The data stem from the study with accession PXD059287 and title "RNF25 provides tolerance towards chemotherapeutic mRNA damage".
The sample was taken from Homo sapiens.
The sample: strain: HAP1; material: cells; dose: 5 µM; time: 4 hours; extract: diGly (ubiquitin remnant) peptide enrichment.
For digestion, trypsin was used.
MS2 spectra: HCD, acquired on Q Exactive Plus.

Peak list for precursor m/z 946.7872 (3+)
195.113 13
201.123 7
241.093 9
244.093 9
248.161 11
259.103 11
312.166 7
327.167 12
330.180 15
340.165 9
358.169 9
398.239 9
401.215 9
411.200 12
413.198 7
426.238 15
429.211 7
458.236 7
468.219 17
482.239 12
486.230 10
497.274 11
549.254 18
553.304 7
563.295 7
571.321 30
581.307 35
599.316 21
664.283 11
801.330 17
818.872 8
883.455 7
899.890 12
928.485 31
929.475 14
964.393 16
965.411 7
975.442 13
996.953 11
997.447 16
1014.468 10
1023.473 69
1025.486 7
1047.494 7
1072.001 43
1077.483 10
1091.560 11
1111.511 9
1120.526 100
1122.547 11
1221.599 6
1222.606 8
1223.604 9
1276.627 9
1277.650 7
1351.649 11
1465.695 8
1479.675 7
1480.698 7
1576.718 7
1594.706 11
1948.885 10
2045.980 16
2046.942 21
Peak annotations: 1120.526 (y19(2+)), 1023.473 (y17(2+)), 1072.001 (y18(2+)), 581.307 (b8-H2O), 571.321 (a8), 599.316 (b8), 549.254 (y5), 801.330 (y7), 468.219 (b7-H2O), 964.393 (y8), 330.180 (a5), 195.113 (PP internal), 411.200 (b6-H2O), 248.161 (y2), 259.103 (b4), 664.283 (y6), 1594.706 (y13), 1077.483 (y9), 1948.885 (y16), 486.230 (b7), 1014.468 (y17-H2O(2+)), 358.169 (b5), 1111.511 (y19-H2O(2+)), 340.165 (b5-H2O), 241.093 (b4-H2O), 401.215 (a6), 458.236 (a7), 1576.718 (y13-H2O), 429.211 (b6)
Likeliest peptide: GGSGVAGLPPPPWAETTWIYHDGEDTK
Certainty: 0.99
Other contenders: none found
Molecular formula: C129H184N32O41; Calculated mass: 2837.3297 Da; Error: +3.6 ppm; Intensity explained: 60%; Bond coverage: 15 of 26; From protein: Metal transporter CNNM2 (CNNM2, Q9H8M5); Organism: Homo sapiens; Residues the ladder does not order: G1-G4, P12-A14, E15-W18, G23-D25, T26-K27